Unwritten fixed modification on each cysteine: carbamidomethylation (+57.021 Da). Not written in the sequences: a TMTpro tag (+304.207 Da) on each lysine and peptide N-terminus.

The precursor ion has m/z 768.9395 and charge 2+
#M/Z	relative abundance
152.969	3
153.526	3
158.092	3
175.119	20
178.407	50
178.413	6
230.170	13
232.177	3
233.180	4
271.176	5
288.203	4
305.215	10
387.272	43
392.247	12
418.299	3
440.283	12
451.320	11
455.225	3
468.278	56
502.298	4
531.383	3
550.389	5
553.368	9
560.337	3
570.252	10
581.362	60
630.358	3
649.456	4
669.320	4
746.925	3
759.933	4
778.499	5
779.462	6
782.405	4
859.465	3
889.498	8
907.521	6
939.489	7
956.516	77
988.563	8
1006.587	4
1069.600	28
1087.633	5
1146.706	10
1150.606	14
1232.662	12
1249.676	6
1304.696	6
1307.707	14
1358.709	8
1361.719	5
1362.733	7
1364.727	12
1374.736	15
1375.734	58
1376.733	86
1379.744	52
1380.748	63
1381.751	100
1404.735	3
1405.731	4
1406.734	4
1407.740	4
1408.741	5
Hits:
- YLPTQQDVLR, weak
- YIPTQQDVLR, weak
The I/L forms fit the peaks equally well.
Peaks accounted for (top candidate):
956.516 → y8+
581.362 → b2+
468.278 → b1+
387.272 → y3+
1069.600 → y9+
175.119 → y1+
1150.606 → b7+
440.283 → a1+
570.252 → int PTQQD
305.215 → tag ion
553.368 → a2+
939.489 → y8-NH3+
907.521 → b5+
1249.676 → b8+
779.462 → b4+
271.176 → y2-NH3+
759.933 → prec-H2O++
502.298 → y4+
288.203 → y2+
669.320 → int PTQQDV
859.465 → y7+
455.225 → int PTQQ
158.092 → y1-NH3+
630.358 → y5+

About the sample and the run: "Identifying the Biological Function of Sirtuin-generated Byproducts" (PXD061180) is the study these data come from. The sample under study is from Homo sapiens. Digestion enzyme: trypsin. Recorded with HCD fragmentation (instrument: Orbitrap Fusion Lumos).